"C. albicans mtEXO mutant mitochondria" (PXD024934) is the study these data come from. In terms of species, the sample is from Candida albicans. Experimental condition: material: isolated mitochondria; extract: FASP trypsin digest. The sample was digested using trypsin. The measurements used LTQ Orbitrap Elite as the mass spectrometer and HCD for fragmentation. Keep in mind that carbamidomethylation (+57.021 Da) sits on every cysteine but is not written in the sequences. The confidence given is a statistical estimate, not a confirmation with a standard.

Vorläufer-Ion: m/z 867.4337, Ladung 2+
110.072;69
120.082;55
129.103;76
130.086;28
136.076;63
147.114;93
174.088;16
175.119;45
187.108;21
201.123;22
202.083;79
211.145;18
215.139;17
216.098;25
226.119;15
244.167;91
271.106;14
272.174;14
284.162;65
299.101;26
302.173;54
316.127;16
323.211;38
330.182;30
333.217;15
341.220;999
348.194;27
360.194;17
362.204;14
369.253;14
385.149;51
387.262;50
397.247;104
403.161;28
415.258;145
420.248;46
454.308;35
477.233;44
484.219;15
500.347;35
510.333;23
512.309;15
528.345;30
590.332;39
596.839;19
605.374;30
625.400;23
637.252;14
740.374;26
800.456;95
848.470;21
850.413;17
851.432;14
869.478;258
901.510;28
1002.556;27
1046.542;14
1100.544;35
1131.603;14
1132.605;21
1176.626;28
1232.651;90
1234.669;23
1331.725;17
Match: NSNSVTETTPLIDNTK (0.99)
Modifications: none
Theoretical neutral mass: 1732.8479 Da
Precursor error: +2.8 ppm
Share of listed intensity explained: 21%
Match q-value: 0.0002
Protein match: Zn(2+) transporter (ZRT3, A0A1D8PGH6)
Protein positions: 208-223
Taxon: Candida albicans
Annotated peaks:
  129.103 y1-H2O
  130.086 y1-NH3
  147.114 y1
  174.088 a2
  202.083 b2
  299.101 b3-NH3
  316.127 b3
  362.204 y3
  385.149 b4-H2O
  403.161 b4
  477.233 y4
  484.219 b5-H2O
  800.456 y7
  901.510 y8
  1002.556 y9
  1131.603 y10
  1232.651 y11
  1331.725 y12